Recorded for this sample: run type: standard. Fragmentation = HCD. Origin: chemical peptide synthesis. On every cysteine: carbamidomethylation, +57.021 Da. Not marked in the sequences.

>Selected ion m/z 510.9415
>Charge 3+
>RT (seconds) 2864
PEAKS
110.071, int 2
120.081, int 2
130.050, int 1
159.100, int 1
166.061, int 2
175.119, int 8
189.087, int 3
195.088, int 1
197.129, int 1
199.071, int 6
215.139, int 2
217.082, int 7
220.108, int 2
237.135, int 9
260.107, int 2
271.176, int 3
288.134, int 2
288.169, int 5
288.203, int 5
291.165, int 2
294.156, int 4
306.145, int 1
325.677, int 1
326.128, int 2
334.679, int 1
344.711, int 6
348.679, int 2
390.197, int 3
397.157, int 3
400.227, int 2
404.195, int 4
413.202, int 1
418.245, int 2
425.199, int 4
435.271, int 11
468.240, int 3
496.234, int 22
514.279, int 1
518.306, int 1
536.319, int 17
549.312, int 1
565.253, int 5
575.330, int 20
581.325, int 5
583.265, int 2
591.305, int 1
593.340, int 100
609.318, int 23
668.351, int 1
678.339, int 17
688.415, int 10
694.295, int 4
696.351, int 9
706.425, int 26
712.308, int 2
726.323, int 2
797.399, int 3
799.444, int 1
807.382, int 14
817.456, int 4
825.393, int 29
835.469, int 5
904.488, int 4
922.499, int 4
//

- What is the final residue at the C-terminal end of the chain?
  Arginine (R).

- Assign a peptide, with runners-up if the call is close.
  VHGMALSELGTFLR
ID confidence: 99%
Next best: none found

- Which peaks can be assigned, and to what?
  {"y5": 593.340, "b8": 825.393, "y6": 706.425, "b6": 609.318, "b5": 496.234, "y5-H2O": 575.330, "b7-H2O": 678.339, "y4": 536.319, "b8-H2O": 807.382, "y3": 435.271, "y6-H2O": 688.415, "b7": 696.351, "b2": 237.135, "y1": 175.119, "internal SE": 217.082, "internal SE-H2O": 199.071, "y6-H2O 2+": 344.711, "y7": 835.469, "y2": 288.203, "a6": 581.325, "y5-H2O 2+": 288.169, "b4": 425.199, "y7-H2O": 817.456, "y8": 922.499, "b8-H2O 2+": 404.195, "b3": 294.156, "y8-H2O": 904.488, "a8": 797.399, "a5": 468.240, "internal SE-CO": 189.087, "y2-NH3": 271.176, "internal GTF-H2O": 288.134, "immonium F": 120.081, "immonium H": 110.071, "b7 2+": 348.679, "internal GMA": 260.107, "internal HGM": 326.128, "internal GTF": 306.145, "a7": 668.351, "b6-H2O": 591.305, "internal HG": 195.088, "b8 2+": 413.202, "y4-H2O": 518.306}

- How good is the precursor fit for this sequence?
  The calculated m/z is 510.9414, so the error is +0.2 ppm.

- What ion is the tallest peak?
  The peak at m/z 593.340 is the ion y5, which here means the last 5 residues (GTFLR), charge 1+.

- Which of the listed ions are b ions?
  b2, b3, b4, b5, b6, b7 and b8.

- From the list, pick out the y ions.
  y1, y2, y3, y4, y5, y6, y7 and y8.